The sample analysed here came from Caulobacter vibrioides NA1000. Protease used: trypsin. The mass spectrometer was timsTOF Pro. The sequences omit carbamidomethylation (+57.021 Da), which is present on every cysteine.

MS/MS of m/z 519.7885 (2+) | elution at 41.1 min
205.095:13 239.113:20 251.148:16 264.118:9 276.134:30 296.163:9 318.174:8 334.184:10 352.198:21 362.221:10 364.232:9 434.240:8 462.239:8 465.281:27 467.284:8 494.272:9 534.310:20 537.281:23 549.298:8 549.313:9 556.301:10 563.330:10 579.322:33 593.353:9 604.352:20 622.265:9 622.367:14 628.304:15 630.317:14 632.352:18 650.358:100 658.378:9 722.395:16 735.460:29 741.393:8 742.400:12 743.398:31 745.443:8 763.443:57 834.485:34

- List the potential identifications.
  THLLNALAW
P(correct): 0.99
Other possibilities: -

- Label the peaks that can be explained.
  y(1) at 205.095 | y(2) at 276.134 | b(2) at 239.113 | b(3) at 352.198 | b(4) at 465.281 | b(5) at 579.322 | b(6) at 650.358 | b(7) at 763.443 | b(8) at 834.485 | b(3)-H2O at 334.184 | b(6)-H2O at 632.352 | b(7)-H2O at 745.443 | a(6) at 622.367 | internal HL at 251.148 | internal HLL at 364.232

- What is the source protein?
  Chromosomal replication initiator protein DnaA (dnaA, B8GWW5), residues 196 to 204.

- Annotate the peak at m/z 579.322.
  At m/z 579.322 the ion is b(5), which denotes the first 5 residues (THLLN), charge 1+.

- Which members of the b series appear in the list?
  b2, b3, b4, b5, b6, b7 and b8.

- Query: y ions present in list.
  y1 and y2.